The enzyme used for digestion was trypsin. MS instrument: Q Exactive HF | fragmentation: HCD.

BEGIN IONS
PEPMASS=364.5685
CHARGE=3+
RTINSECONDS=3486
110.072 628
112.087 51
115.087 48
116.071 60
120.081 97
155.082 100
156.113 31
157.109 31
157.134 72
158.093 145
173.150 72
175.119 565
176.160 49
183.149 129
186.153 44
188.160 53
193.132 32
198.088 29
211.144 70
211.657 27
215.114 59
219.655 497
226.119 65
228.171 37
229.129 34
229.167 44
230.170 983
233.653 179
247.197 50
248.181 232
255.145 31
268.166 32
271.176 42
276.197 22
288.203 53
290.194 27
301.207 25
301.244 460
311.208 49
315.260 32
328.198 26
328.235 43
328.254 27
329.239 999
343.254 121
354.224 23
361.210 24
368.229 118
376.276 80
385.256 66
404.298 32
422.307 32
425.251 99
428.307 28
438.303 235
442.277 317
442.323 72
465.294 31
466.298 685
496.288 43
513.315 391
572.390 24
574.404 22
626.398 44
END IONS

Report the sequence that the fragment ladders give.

Taking the precursor at m/z 364.5685 with its charge of 3+, we get a neutral mass of 1090.684 Da.

y series read C-terminus first; origin at water plus a proton (19.018):
y1 175.119: +156.101 = R
y2 288.203: +113.084 = L/I
y3 385.256: +97.053 = P
y4 442.277: +57.021 = G
y5 513.315: +71.038 = A
y6 626.398: +113.083 = L/I
Subtracting the last y ion from MH+: 465.29 = a gap, perhaps H + V, after taking off the terminal +229.16

b ladder, starting at 1.007 for a proton, read from the N-terminus:
b1 329.239: +328.232 = V with the terminal +229.16
b2 466.298: +137.059 = H

The sequence assigned to this spectrum is (+229.16)-VHLAGPLR, and its computed mass is 1090.681 Da. The ladders do not distinguish L from I.

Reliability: very high, 99%
Fragment matches: {"y1": 175.119, "y2": 288.203, "y3": 385.256, "y3²⁺": 193.132, "y4": 442.277, "y5": 513.315, "y6": 626.398, "b1": 329.239, "b2": 466.298, "b2²⁺": 233.653, "b3²⁺": 290.194, "b5²⁺": 354.224, "y1-H2O": 157.109, "y1-NH3": 158.093, "y2-NH3": 271.176, "y3-NH3": 368.229, "y4-NH3": 425.251, "y5-NH3": 496.288, "a1": 301.244, "a2": 438.303, "internal GP": 155.082, "internal PL-CO": 183.149, "internal PL": 211.144, "internal AGP": 226.119, "internal GPL": 268.166, "H immonium": 110.072, "R-NH3 immonium": 112.087, "tag ion": 230.170}